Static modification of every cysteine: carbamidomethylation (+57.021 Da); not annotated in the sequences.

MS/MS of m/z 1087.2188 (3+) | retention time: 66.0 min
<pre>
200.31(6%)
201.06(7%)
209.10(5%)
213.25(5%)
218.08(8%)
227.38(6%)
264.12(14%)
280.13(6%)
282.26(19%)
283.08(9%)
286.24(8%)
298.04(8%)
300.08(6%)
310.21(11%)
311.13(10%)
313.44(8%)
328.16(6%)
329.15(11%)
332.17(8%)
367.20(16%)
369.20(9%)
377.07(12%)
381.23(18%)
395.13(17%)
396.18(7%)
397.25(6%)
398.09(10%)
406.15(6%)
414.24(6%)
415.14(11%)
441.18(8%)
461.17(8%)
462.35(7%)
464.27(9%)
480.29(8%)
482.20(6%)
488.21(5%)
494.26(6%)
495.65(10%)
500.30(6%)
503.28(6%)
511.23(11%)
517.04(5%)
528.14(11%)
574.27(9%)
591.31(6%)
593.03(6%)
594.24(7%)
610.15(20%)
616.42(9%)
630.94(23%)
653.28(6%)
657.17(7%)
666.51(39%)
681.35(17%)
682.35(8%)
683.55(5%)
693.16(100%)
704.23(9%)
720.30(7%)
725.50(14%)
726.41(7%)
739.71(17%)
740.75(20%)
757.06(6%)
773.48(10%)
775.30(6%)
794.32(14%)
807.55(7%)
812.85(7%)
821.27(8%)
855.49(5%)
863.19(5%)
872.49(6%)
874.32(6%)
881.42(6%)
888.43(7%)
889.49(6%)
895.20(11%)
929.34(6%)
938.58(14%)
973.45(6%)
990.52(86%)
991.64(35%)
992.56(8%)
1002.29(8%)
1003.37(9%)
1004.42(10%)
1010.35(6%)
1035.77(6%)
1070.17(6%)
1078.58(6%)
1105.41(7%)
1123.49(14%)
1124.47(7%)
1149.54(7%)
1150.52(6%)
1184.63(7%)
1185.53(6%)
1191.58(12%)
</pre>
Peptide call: AKEEFEEFLHAFYFSPPSIPVISNVYAK (0.99)
Elemental formula: C157H223N33O43 | Error: +2.1 ppm | Cleavages seen: 14 of 27 | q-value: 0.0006 | From protein: Polyketide biosynthesis malonyl CoA-acyl carrier protein transacylase PksC (pksC, O34825) | Protein positions: 200-227 | Protein's organism: Bacillus subtilis | Observed mass: 3258.635 Da | Order taken from the database: A1-E3, E4-F8, F12-F14, P16-I19, P20-V21, A27-K28
Ion assignments:
218.08  y_2
381.23  y_3
480.29  y_4
594.24  y_5
681.35  y_6
794.32  y_7
990.52  y_9
693.16  y_13 2+
329.15  b_3
1010.35  b_8
1123.49  b_9
630.94  b_10 2+
666.51  b_11 2+
895.20  b_14 2+
938.58  b_15 2+
201.06  y_2-NH3
441.18  b_4-NH3
682.35  y_6 isotope
991.64  y_9 isotope
1124.47  b_9 isotope

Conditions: This one is from Bacillus subtilis subsp. subtilis NCIB 3610 = ATCC 6051 = DSM 10. Sample details: strain: NCIB 3610; material: pellicle biofilm cells; time: 28 h. Proteins were subjected to digestion with trypsin. Fragmentation was carried out by HCD. Low-resolution MS/MS; allow 0.5 m/z on fragment masses.